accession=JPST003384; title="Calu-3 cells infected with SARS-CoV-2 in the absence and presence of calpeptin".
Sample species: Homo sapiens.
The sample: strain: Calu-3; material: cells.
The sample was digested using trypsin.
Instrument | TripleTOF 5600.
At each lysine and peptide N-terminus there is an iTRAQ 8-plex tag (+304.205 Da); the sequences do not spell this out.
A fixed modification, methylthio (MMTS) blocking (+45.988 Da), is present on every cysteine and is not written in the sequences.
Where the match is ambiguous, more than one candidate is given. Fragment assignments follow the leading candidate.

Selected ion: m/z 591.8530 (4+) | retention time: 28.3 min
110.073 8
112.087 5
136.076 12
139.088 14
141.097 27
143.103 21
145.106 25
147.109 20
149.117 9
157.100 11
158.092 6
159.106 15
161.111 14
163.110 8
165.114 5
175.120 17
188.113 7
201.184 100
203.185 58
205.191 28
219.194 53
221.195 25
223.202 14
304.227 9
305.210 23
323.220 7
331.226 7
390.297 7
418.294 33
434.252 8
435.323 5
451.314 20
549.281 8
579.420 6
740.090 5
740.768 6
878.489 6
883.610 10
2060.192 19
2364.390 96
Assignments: y1 +K 451.314; y2 +K 883.610; b1 +L 418.294; a1 390.297; intact tag 305.210
Proposed sequence: LKEEEEDKK (0.90)
Modifications: only the fixed ones; Elemental formula: C76[13C]28H178N24[15N]4O32; Precursor mass error: -6.5 ppm; Share of listed intensity explained: 12%; Species: Homo sapiens; Measured neutral mass: 2363.383 Da; Stretches of unproven order: K2-D7